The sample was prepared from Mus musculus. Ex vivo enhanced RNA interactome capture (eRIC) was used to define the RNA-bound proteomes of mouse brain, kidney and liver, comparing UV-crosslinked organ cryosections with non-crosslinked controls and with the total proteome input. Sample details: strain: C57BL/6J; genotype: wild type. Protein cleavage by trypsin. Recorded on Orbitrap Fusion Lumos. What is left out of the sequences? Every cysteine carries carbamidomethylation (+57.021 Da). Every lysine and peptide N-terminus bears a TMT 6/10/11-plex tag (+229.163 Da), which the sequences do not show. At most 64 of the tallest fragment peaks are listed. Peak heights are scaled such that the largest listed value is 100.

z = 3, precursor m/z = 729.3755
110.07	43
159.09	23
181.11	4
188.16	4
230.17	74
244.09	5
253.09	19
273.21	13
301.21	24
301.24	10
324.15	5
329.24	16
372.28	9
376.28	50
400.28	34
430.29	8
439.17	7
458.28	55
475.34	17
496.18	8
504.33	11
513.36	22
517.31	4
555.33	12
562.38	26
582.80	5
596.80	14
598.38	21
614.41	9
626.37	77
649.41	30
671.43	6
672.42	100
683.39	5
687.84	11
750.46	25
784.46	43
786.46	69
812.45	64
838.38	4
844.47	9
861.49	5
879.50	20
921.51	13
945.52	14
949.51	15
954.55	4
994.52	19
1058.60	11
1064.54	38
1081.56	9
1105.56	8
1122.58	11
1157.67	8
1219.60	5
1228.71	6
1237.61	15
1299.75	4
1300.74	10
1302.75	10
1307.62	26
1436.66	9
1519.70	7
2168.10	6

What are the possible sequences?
{"VEPAWHDQDETSSVK": "very high, 99%"}

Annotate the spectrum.
b_4 626.37, cleaved tag 230.17, b_5 812.45, b_2 458.28, y_1 376.28, a_5 784.46, H immonium 110.07, b_7 1064.54, y_4 649.41, y_3 562.38, b_9 1307.62, y_5 750.46, W immonium 159.09, a_4 598.38, y_6 879.50, int. HD 253.09, y_7 994.52, y_2 475.34, b_1 329.24, y_9 1237.61, b_6 949.51, b_8 2+ 596.80, a_6 921.51, b_3 555.33, y_10 2+ 687.84, y_8 1122.58, a_1 301.24, b_10 1436.66, y_8-NH3 1105.56, a_2 430.29, int. HDQD 496.18, int. WHD 439.17, b_11-H2O 1519.70, y_6-H2O 861.49, int. DQ 244.09, int. WH 324.15, y_9-H2O 1219.60

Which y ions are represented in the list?
y1, y2, y3, y4, y5, y6, y7, y8, y9 and y10.

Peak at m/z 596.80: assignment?
That peak, m/z 596.80, is b_8 2+: the first 8 residues (VEPAWHDQ), charge 2+.

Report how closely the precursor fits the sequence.
The deviation from the calculated m/z of 729.3758 is -0.5 ppm.

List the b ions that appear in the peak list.
b1, b2, b3, b4, b5, b6, b7, b8, b9 and b10.